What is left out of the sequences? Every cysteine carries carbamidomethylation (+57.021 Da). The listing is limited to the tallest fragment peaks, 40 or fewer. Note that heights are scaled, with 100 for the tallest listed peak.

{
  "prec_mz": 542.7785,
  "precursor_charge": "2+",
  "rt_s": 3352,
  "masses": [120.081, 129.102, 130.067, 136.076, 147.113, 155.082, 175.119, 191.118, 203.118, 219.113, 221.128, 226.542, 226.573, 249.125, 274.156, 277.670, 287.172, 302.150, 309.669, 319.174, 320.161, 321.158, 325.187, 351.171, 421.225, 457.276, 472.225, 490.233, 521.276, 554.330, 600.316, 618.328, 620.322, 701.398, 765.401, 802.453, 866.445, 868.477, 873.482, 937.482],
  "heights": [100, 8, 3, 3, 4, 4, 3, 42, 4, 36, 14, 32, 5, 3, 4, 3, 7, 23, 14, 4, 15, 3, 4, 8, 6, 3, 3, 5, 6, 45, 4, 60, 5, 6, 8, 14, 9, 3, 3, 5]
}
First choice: FATFPGIGM[Oxidation]K 0.99
Mass error: +0.1 ppm
Share of listed intensity explained: 82%
Bonds covered: 7 of 9
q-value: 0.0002
Protein match: Pyruvate decarboxylase (FOMPIDRAFT_1025354, S8DTF3)
Position in protein: 338-347
Measured neutral mass: 1083.542 Da
Order taken from the database: G6-I7, G8-M9
Assigned peaks:
- 120.081: imm. F
- 129.102: y1-H2O
- 147.113: y1
- 155.082: internal PG
- 191.118: a2
- 219.113: b2
- 221.128: internal TF-CO
- 249.125: internal TF
- 277.670: y6-CH4SO++
- 287.172: y3-CH4SO
- 302.150: b3-H2O
- 309.669: y6++
- 320.161: b3
- 325.187: internal PGIG
- 351.171: y3
- 457.276: y5-CH4SO
- 472.225: internal PGIGM[Oxidation]
- 521.276: y5
- 554.330: y6-CH4SO
- 618.328: y6
- 701.398: y7-CH4SO
- 765.401: y7
- 866.445: y8
- 873.482: y9-CH4SO
- 937.482: y9

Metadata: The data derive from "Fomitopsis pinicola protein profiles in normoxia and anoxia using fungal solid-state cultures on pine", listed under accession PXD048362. Sample organism: Fomitopsis pinicola. Digestion of the proteins employed trypsin. Analysis was carried out on Orbitrap Exploris 480.